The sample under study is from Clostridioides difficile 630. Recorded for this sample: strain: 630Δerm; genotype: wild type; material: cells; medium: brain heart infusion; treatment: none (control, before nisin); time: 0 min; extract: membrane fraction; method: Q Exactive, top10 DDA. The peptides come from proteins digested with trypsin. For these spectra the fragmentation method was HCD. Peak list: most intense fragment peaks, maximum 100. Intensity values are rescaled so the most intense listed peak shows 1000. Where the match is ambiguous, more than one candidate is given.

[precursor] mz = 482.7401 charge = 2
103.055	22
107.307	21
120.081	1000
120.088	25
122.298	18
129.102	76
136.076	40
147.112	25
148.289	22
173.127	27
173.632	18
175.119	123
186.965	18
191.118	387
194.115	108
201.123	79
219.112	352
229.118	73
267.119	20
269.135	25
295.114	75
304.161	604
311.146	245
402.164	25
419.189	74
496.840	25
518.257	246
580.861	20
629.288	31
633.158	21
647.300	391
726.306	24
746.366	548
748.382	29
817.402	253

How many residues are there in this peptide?
8 amino acid residues.

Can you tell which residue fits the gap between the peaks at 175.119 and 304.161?
The residue matching the gap of 129.042 is glutamate (E), residue mass 129.043.

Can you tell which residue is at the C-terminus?
R (arginine).

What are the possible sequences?
FAVEVDER - 99%

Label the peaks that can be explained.
immonium F = 120.081, y1 = 175.119, a2 = 191.118, int. VE-CO = 201.123, b2 = 219.112, int. VE = 229.118, y2 = 304.161, y3-NH3 = 402.164, y3 = 419.189, y4 = 518.257, y5-H2O = 629.288, y5 = 647.300, y6 = 746.366, y7 = 817.402